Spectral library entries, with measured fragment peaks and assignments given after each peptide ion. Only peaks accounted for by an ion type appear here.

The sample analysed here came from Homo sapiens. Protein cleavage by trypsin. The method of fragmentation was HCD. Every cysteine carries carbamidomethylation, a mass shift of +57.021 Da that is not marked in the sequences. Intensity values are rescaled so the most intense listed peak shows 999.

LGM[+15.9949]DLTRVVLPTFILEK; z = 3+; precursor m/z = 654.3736
120.080 208 imm. F
129.102 163 y1-H2O
143.117 192 a2
147.112 273 y1
171.113 335 b2
258.145 187 y2-H2O
276.155 154 y2
389.241 173 y3
402.209 334 b7^2
424.250 373 y7^2
451.743 357 b8^2
459.264 165 internal-LPTF
501.277 184 b9^2
822.490 301 y14^2
847.494 819 y7
892.522 397 y16-CH4SO^2
896.005 315 y15^2
924.519 999 y16^2
1001.547 289 b9
How sure: almost certain, 99%

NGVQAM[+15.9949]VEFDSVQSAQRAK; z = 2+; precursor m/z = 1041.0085
172.072 646 b2
243.144 167 a3
271.140 915 b3
399.199 409 b4
453.208 163 b5-NH3
470.235 340 b5
617.274 270 b6
660.379 320 y6
716.343 152 b7
788.438 320 y7
841.912 184 y15^2
897.434 166 y16-NH3^2
897.938 217 y16-NH3^2+i
905.938 236 y16^2
906.445 360 y16^2+i
974.543 453 y9
1009.007 860 precursor-CH4SO^2
1032.497 435 precursor-NH3^2
1365.679 999 y12
1464.748 607 y13
How sure: almost certain, 99%